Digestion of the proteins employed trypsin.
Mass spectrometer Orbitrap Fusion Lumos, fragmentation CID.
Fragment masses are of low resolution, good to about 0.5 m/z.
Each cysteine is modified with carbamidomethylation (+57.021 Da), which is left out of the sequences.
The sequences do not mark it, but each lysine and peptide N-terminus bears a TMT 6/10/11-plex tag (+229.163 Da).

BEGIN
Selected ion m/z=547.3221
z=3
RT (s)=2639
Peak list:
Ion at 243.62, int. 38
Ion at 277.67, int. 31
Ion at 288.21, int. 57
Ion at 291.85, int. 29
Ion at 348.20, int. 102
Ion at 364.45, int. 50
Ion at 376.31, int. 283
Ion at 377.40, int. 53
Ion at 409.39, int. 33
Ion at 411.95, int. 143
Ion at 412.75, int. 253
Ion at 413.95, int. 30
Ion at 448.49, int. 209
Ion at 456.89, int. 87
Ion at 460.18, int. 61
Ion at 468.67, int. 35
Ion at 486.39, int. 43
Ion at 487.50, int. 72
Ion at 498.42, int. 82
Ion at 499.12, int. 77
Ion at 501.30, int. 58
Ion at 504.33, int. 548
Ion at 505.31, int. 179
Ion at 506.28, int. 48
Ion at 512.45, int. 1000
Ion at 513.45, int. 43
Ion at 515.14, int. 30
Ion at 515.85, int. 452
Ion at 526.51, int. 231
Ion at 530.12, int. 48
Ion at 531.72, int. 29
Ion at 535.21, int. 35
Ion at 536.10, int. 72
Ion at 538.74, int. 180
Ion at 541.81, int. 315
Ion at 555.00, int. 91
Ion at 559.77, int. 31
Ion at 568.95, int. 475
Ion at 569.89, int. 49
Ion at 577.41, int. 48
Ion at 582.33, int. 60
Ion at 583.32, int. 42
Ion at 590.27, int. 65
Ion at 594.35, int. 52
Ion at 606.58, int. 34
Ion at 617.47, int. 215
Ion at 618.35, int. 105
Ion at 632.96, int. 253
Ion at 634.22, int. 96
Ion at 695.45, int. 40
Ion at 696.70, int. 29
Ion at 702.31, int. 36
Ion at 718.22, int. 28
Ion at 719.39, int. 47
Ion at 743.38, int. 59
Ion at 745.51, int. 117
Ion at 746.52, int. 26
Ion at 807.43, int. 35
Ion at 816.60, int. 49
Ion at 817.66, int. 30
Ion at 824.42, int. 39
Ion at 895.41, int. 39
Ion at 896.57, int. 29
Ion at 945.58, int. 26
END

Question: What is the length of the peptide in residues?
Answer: Residue count: 10.

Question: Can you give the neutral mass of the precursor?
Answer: From (m/z − 1.00728) × 3 we get 1638.944 Da.

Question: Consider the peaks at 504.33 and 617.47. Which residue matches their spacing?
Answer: Taking the difference yields 113.14, in agreement with leucine or isoleucine (L/I), residue mass 113.08.

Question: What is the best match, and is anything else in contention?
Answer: NTHLEAQLQK (prob. 99%)

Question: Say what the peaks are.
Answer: {"376.31": "y1", "504.33": "y2", "617.47": "y3", "745.51": "y4", "816.60": "y5", "945.58": "y6", "582.33": "b3", "695.45": "b4", "348.20": "b4++", "824.42": "b5", "412.75": "b5++", "895.41": "b6", "448.49": "b6++", "512.45": "b7++", "568.95": "b8++", "632.96": "b9++", "486.39": "y2-H2O", "377.40": "y1 isotope", "505.31": "y2 isotope", "618.35": "y3 isotope", "746.52": "y4 isotope", "817.66": "y5 isotope"}